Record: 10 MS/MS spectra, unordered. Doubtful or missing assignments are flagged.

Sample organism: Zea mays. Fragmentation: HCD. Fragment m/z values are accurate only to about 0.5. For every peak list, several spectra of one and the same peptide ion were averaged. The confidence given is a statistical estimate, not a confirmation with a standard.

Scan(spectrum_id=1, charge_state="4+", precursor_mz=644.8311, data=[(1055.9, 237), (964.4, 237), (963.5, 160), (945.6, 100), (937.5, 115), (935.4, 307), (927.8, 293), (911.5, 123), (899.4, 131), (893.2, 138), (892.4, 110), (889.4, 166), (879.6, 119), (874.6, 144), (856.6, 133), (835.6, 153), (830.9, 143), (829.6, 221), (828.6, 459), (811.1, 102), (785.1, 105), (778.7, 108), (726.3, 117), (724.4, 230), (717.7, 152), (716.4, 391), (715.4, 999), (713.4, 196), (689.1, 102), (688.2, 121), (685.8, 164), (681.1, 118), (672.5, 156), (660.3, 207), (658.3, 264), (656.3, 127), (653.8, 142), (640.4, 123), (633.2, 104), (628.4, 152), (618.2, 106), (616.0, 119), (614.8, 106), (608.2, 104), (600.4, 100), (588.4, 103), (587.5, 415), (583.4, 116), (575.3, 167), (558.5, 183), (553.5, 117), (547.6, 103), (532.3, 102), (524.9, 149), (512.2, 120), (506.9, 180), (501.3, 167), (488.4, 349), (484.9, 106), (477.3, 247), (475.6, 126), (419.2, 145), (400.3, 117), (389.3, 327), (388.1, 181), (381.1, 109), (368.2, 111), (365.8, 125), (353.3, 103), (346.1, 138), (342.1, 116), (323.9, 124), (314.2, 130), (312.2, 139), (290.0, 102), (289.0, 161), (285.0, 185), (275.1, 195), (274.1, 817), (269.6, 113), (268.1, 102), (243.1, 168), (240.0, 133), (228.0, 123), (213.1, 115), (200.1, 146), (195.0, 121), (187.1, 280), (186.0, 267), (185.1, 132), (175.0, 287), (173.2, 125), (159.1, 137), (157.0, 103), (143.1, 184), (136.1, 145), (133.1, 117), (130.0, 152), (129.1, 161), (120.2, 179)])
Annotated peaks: 120.2 (Imm-F), 175.0 (y1), 274.1 (y2), 312.2 (b3-H2O), 389.3 (y3), 488.4 (y4), 587.5 (y5), 588.4 (y5 iso1), 658.3 (y6 or y12²⁺), 715.4 (y7), 716.4 (y7 iso1), 828.6 (y8), 829.6 (y8 iso1), 835.6 (b8), 892.4 (b9), 927.8 (y9), 935.4 (y19²⁺), 963.5 (b10), 1055.9 (y10)
Proposed sequence: ITDEFTGAGAIGQ(+0.98)VC(+57.02)QVIGAVVDVR
Confidence: probable
Other possibilities: ITDEFTGAGAIGQVC(+57.02)Q(+0.98)VIGAVVDVR (unlikely)
Same sequence; the site is what is uncertain.
Mods: deamidation on Q13 and carbamidomethylation on C15
Chemical formula: C111H182N30O38S
Calculated mass: 2575.2952 Da
Explained intensity: 35%
Residues whose order the peaks leave open: I1-T6, G7-A8, I11-C15, G19-A20

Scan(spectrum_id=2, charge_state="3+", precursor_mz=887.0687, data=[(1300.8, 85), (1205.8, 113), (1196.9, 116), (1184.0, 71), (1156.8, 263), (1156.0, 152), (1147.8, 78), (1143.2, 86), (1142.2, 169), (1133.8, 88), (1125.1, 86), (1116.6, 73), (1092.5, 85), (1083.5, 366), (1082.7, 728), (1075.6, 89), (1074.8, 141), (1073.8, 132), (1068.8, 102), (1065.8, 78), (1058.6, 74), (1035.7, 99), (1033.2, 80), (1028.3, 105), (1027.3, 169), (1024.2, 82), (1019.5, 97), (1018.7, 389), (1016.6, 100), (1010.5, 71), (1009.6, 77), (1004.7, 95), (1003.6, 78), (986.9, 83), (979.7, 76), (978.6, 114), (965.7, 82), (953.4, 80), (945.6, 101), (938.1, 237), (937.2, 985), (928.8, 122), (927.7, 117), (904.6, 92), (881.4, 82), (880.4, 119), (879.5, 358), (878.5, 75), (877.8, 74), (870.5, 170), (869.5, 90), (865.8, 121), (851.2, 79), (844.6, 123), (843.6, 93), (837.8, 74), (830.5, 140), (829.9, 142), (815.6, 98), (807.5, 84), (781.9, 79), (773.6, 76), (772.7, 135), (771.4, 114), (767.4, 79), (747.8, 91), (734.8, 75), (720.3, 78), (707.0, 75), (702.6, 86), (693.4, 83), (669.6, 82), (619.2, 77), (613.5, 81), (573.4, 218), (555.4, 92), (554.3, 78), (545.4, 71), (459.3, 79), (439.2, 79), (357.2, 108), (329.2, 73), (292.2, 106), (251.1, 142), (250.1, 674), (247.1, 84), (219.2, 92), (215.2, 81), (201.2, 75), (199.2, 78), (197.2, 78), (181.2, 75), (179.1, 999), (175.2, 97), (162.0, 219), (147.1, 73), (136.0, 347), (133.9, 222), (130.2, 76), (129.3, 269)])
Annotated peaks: 136.0 (Imm-Y), 179.1 (y1), 250.1 (y2), 329.2 (a3), 357.2 (b3), 573.4 (b5), 772.7 (b14²⁺), 829.9 (b15²⁺), 870.5 (b16-H2O²⁺), 879.5 (b16²⁺), 937.2 (b17²⁺), 978.6 (b9), 979.7 (b9 iso1), 1009.6 (b18-H2O²⁺), 1018.7 (b18²⁺), 1082.7 (b19²⁺), 1156.0 (b20²⁺), 1205.8 (b21²⁺)
Proposed sequence: KIDTN(+0.98)GQGYQMGHLNVDYQFVAC(+57.02)
Confidence: probable
Other possibilities: none
Mods: deamidation on N5 and carbamidomethylation on C23
Chemical formula: C115H171N31O38S2
Calculated mass: 2658.1843 Da
Explained intensity: 41%
Residues whose order the peaks leave open: K1-D3, T4-N5, G6-Y9, Q10-L14

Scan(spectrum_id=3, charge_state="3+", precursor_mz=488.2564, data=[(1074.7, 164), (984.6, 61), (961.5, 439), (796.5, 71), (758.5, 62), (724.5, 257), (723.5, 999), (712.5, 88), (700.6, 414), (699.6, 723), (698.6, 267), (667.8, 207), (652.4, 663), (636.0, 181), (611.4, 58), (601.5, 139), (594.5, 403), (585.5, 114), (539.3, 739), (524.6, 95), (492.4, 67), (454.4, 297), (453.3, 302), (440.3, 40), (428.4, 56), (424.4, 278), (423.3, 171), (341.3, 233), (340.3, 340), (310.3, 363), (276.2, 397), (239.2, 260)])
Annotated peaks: 276.2 (b3), 539.3 (y5), 585.5 (y11-H2O²⁺ or b6-H2O), 594.5 (y11²⁺), 652.4 (y6), 667.8 (y12²⁺), 723.5 (y7), 724.5 (y7 iso1), 961.5 (y9), 1074.7 (y10)
Proposed sequence: GAM(+15.99)LLTHALMGFGK
Confidence: confident
Other possibilities: none
Mods: oxidation on M3
Chemical formula: C65H107N17O17S2
Calculated mass: 1461.7472 Da
Explained intensity: 49%
Residues whose order the peaks leave open: G1-A2, T6-H7, M10-K14

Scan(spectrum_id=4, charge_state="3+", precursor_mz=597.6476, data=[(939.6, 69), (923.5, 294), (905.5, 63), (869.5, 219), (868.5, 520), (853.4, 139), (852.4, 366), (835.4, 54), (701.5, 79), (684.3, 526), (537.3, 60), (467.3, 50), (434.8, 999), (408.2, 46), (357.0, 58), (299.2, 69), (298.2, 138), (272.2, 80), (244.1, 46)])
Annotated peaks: 408.2 (b4-H2O), 434.8 (y9²⁺), 684.3 (b6), 701.5 (b14-H2O²⁺), 835.4 (b8-NH3), 852.4 (b8), 853.4 (b8 iso1), 868.5 (y9), 869.5 (y9 iso1), 905.5 (b9-H2O), 923.5 (b9), 939.6 (y10)
Proposed sequence: KPAEEEPAAPAEKAPAGK
Confidence: possible
Other possibilities: none

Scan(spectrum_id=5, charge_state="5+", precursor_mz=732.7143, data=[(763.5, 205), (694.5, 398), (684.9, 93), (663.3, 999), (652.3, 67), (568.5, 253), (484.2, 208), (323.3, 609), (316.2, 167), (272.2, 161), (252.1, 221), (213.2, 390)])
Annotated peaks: 252.1 (b2), 323.3 (b3), 568.5 (y10²⁺), 663.3 (b6), 694.5 (y6)
Proposed sequence: HNAPNEVPDEAAEGES(+79.97)DS(+79.97)EDEAALVDNPPKKPK
Confidence: possible
Other possibilities: none

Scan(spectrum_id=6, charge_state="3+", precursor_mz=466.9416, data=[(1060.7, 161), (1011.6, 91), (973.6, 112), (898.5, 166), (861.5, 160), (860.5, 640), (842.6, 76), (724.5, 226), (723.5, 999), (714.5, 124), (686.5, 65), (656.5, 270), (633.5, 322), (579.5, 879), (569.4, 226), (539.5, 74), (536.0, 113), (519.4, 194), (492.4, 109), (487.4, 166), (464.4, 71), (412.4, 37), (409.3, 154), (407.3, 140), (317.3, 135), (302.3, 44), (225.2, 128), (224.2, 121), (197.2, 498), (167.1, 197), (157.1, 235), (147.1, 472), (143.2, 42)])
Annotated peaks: 147.1 (y1), 224.2 (b2-H2O), 225.2 (b2-NH3), 317.3 (y3), 409.3 (b4-NH3), 487.4 (y9²⁺), 519.4 (y5), 539.5 (b5), 579.5 (y11²⁺), 723.5 (y7), 724.5 (y7 iso1), 842.6 (y8-H2O), 860.5 (y8), 861.5 (y8 iso1), 973.6 (y9), 1060.7 (y10)
Proposed sequence: KIPSIHGFTTGLK
Confidence: confident
Other possibilities: none
Mods: none
Chemical formula: C65H107N17O17
Calculated mass: 1397.8031 Da
Explained intensity: 63%
Residues whose order the peaks leave open: K1-I2, G7-F8, G11-L12

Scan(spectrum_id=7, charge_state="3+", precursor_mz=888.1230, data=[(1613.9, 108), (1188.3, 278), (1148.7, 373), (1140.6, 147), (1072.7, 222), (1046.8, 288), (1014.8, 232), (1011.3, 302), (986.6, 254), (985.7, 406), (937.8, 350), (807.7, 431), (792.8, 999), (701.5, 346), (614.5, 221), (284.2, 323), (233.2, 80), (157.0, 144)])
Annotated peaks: 614.5 (y6-NH3 or a7), 792.8 (y23³⁺), 807.7 (y16²⁺), 937.8 (y18²⁺ or b18²⁺), 985.7 (y10), 986.6 (y10 iso1), 1011.3 (y19²⁺), 1046.8 (y20²⁺), 1148.7 (y11), 1188.3 (y23²⁺), 1613.9 (y16)
Proposed sequence: ISSPADAM(+15.99)FIGLGTHYVPSANLGSLK
Confidence: probable
Other possibilities: none
Mods: oxidation on M8
Chemical formula: C119H188N30O37S
Calculated mass: 2661.3472 Da
Explained intensity: 73%
Residues whose order the peaks leave open: I1-S3, P4-D6, M8-I10, G11-H15, V17-K26

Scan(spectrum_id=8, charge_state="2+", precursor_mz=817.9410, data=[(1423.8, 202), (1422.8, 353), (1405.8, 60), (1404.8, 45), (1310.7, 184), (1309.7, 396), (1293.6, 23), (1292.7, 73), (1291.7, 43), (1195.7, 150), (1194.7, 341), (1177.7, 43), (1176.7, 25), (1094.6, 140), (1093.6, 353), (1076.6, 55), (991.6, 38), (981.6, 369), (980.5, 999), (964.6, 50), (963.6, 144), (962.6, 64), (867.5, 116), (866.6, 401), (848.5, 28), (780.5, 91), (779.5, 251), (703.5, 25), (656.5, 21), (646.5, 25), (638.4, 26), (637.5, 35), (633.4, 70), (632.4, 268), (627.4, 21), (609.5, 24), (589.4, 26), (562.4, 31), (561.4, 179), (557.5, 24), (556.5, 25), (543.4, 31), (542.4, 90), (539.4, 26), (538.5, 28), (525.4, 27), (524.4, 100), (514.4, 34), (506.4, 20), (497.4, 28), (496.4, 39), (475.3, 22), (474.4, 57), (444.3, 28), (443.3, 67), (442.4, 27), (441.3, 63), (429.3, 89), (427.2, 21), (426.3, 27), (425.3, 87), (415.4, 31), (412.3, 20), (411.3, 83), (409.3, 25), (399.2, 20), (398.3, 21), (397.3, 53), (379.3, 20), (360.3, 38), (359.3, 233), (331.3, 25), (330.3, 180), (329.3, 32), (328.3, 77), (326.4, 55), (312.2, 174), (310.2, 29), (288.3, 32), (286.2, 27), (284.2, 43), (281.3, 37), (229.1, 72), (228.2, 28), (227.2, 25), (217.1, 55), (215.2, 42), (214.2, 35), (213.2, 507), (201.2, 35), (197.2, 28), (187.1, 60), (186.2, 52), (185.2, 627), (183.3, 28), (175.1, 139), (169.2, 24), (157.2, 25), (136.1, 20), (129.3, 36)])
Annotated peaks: 157.2 (y1-H2O), 175.1 (y1), 185.2 (a2), 213.2 (b2), 288.3 (y2), 326.4 (b3), 359.3 (y3), 360.3 (y3 iso1), 441.3 (b4), 474.4 (y4), 475.3 (y4 iso1), 514.4 (a5), 524.4 (b5-H2O), 542.4 (b5), 561.4 (y5), 562.4 (y5 iso1), 627.4 (a6), 632.4 (y6), 633.4 (y6 iso1), 637.5 (b6-H2O), 779.5 (y7), 780.5 (y7 iso1), 848.5 (y8-H2O), 866.6 (y8), 867.5 (y8 iso1), 962.6 (y9-H2O), 963.6 (y9-NH3), 964.6 (y9-NH3 iso1), 980.5 (y9), 981.6 (y9 iso1), 1076.6 (y10-NH3), 1093.6 (y10), 1094.6 (y10 iso1), 1176.7 (y11-H2O), 1177.7 (y11-NH3), 1194.7 (y11), 1195.7 (y11 iso1), 1291.7 (y12-H2O), 1292.7 (y12-NH3), 1293.6 (y12-NH3 iso1), 1309.7 (y12), 1310.7 (y12 iso1), 1404.8 (y13-H2O), 1405.8 (y13-NH3), 1422.8 (y13), 1423.8 (y13 iso1)
Proposed sequence: IVLDTINSFASDALR
Confidence: confident
Other possibilities: none
Mods: none
Chemical formula: C72H119N19O24
Calculated mass: 1633.8675 Da
Explained intensity: 77%
Residues whose order the peaks leave open: I1-V2

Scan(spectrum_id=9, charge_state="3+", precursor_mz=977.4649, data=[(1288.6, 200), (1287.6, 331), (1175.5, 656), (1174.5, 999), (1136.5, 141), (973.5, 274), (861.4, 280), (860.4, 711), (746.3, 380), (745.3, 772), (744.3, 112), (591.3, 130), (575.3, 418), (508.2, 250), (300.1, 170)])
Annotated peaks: 508.2 (b5), 575.3 (y5), 591.3 (b6-H2O), 744.3 (a7), 745.3 (y7), 746.3 (y7 iso1), 860.4 (y8), 861.4 (y8 iso1), 973.5 (y9), 1174.5 (y11), 1175.5 (y11 iso1), 1287.6 (y12), 1288.6 (y12 iso1)
Proposed sequence: GFGFVTYGSAQEVN(+0.98)NAISNLDGIDLDGR
Confidence: unlikely
Other possibilities: GFGFVTYGSAQEVNNAISN(+0.98)LDGIDLDGR (unlikely); GFGFVTYGSAQEVNN(+0.98)AISNLDGIDLDGR (unlikely); GFGFVTYGSAQ(+0.98)EVNNAISNLDGIDLDGR (unlikely)
Same sequence; the site is what is uncertain.

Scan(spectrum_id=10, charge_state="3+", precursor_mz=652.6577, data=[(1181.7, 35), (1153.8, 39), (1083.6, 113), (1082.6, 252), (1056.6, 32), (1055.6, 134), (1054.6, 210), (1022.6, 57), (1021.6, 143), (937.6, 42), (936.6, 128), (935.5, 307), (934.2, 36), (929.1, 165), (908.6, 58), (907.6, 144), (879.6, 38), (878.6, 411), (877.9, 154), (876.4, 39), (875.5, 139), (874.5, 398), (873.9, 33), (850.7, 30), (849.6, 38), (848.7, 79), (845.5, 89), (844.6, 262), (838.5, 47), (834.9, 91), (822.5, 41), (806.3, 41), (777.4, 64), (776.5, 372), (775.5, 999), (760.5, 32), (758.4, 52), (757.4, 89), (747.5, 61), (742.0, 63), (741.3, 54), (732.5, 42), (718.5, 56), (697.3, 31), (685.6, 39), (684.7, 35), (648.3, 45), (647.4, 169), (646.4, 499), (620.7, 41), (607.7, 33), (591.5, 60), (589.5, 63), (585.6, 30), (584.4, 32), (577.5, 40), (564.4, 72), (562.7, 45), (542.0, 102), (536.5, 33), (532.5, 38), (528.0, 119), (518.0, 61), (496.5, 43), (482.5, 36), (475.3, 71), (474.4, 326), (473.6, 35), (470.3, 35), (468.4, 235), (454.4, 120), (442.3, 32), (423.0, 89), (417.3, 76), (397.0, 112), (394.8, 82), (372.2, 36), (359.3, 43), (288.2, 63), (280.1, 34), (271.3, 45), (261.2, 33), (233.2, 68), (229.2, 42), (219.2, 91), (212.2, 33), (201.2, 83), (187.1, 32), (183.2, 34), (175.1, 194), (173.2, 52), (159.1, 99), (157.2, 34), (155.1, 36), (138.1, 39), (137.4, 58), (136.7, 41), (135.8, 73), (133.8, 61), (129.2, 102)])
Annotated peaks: 157.2 (y1-H2O), 159.1 (Imm-W), 175.1 (y1), 233.2 (a2), 261.2 (b2), 271.3 (y2-NH3), 288.2 (y2), 417.3 (b3), 468.4 (b8²⁺), 474.4 (y3), 475.3 (y3 iso1), 542.0 (b9²⁺), 564.4 (b4), 589.5 (y4), 646.4 (y5), 647.4 (y5 iso1), 718.5 (b6), 742.0 (b13²⁺), 757.4 (y6-H2O or b7-H2O), 775.5 (y6 or b7), 834.9 (b14²⁺), 848.7 (y14²⁺), 874.5 (y7), 875.5 (y7 iso1), 935.5 (b8), 936.6 (b8 iso1), 1021.6 (y8), 1022.6 (y8 iso1), 1082.6 (b9), 1083.6 (b9 iso1)
Proposed sequence: FLRFPGGC(+57.02)FVEGDWLR
Confidence: confident
Other possibilities: none
Mods: carbamidomethylation on C8
Chemical formula: C92H130N24O22S
Calculated mass: 1954.9512 Da
Explained intensity: 51%
Residues whose order the peaks leave open: F1-L2, P5-G6, G7-C8, V10-E11